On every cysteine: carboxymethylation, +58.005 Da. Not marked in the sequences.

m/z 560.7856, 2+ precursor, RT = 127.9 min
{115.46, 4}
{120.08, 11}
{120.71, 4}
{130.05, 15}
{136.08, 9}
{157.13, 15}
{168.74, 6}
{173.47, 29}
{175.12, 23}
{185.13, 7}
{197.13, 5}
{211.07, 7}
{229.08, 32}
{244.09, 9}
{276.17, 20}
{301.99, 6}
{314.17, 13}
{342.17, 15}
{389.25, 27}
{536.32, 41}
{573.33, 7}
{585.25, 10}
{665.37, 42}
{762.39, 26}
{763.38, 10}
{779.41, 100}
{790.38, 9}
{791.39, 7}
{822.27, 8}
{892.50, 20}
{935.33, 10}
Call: [+27.9949]-AELNEFLTR (prob. 90%)
Mods: formylation on the N-terminus; Theoretical neutral mass: 1119.5560 Da; Mass error: +0.5 ppm; Share of listed intensity explained: 72%; Source protein: Small ribosomal subunit protein uS3 (RPS3, P23396); Organism: Homo sapiens; Observed mass: 1119.557 Da
Fragment assignments: 175.12 is y1 | 276.17 is y2 | 389.25 is y3 | 536.32 is y4 | 665.37 is y5 | 779.41 is y6 | 892.50 is y7 | 229.08 is b2 | 342.17 is b3 | 585.25 is b5 | 762.39 is y6-NH3 | 211.07 is b2-H2O | 314.17 is a3 | 244.09 is internal NE | 120.08 is imm F

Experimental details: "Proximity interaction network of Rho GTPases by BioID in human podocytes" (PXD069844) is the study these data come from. Biological source: Homo sapiens. Conditions of this sample: material: immortalized podocytes, streptavidin pulldown; treatment: BioID bait Cdc42; genotype: wild type. Proteins were digested with trypsin. The peptides were measured on Orbitrap Fusion.